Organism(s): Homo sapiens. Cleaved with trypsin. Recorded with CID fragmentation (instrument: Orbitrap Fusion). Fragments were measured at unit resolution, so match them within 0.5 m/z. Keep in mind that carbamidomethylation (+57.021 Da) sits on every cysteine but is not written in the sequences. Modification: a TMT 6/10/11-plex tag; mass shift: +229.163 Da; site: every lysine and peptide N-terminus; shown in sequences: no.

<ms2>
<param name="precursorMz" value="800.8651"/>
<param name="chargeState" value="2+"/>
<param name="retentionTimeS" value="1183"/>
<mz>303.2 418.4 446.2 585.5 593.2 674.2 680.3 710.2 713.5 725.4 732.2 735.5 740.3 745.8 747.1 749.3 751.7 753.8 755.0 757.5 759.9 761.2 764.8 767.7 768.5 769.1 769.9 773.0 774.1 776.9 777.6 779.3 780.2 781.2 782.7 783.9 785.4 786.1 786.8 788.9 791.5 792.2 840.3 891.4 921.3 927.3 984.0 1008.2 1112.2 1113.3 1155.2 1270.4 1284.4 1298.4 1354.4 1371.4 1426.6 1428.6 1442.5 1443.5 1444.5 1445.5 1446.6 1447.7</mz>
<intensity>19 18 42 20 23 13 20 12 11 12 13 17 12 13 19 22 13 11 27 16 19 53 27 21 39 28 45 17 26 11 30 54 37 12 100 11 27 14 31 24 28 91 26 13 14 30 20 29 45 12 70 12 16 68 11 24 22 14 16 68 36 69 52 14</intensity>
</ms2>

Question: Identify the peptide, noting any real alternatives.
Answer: SEFSCSGQGEAGR
Estimated confidence: 0.99
Competing matches: none found

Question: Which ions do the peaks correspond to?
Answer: 303.2 -> y3; 446.2 -> b2; 593.2 -> b3; 674.2 -> y7; 680.3 -> b4; 761.2 -> y8; 791.5 -> precursor-H2O^2+; 840.3 -> b5; 921.3 -> y9; 927.3 -> b6; 1008.2 -> y10; 1112.2 -> b8; 1113.3 -> b8 iso1; 1155.2 -> y11; 1284.4 -> y12; 1298.4 -> b10; 1426.6 -> b12

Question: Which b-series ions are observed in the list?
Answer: b2, b3, b4, b5, b6, b8, b10 and b12.

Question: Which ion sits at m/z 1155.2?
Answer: The ion y11 gives the peak at m/z 1155.2; it corresponds to the last 11 residues (FSCSGQGEAGR), charge 1+.